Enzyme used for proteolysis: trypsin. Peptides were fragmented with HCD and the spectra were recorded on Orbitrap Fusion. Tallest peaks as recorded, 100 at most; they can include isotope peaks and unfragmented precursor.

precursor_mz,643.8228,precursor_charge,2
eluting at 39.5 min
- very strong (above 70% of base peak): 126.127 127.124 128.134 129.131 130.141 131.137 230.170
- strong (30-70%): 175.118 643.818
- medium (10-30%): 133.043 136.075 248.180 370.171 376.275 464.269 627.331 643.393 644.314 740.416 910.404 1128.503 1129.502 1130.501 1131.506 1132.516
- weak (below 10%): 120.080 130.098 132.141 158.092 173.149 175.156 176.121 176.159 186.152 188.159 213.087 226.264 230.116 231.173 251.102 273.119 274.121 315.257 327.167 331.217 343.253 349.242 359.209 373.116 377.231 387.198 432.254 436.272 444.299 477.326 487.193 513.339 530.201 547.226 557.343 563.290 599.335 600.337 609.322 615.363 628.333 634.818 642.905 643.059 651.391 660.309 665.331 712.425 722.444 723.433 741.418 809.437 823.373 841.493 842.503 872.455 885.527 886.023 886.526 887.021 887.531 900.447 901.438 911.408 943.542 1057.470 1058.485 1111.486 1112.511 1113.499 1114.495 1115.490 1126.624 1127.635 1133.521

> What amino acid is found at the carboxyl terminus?
R (arginine).

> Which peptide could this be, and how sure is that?
  [TMT6plex]-FSYIC[Carbamidomethyl]PDR - 99%

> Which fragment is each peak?
126.127 tag reporter, 130.141 tag reporter, 128.134 tag reporter, 127.124 tag reporter, 129.131 tag reporter, 131.137 tag reporter, 230.170 tag ion, 175.118 y1, 643.818 precursor^2+, 627.331 b3, 740.416 b4, 644.314 precursor^2+ M+1, 370.171 y3-NH3, 464.269 b2, 133.043 immonium C(cam), 136.075 immonium Y, 910.404 y7, 599.335 a3, 900.447 b5, 1112.511 b7, 530.201 y4-NH3, 387.198 y3, 120.080 immonium F, 158.092 y1-NH3, 231.173 tag ion M+1, 349.242 a1, 872.455 a5, 628.333 b3 M+1, 273.119 y2-NH3, 741.418 b4 M+1, 547.226 y4, 213.087 int. PD, 712.425 a4, 132.141 tag reporter M+1, 823.373 y6, 609.322 b3-H2O, 373.116 int. C[Carbamidomethyl]PD, 911.408 y7 M+1, 660.309 y5, 600.337 a3 M+1, 176.121 y1 M+1, 251.102 int. SY, 436.272 a2, 274.121 int. IC[Carbamidomethyl], 634.818 precursor-H2O^2+

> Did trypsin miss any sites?
Count: 0.

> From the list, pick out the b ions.
b2, b3, b4, b5 and b7.

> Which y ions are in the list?
y1, y3, y4, y5, y6 and y7.

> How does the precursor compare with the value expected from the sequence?
Against the calculated m/z of 643.8237, the error is -1.4 ppm.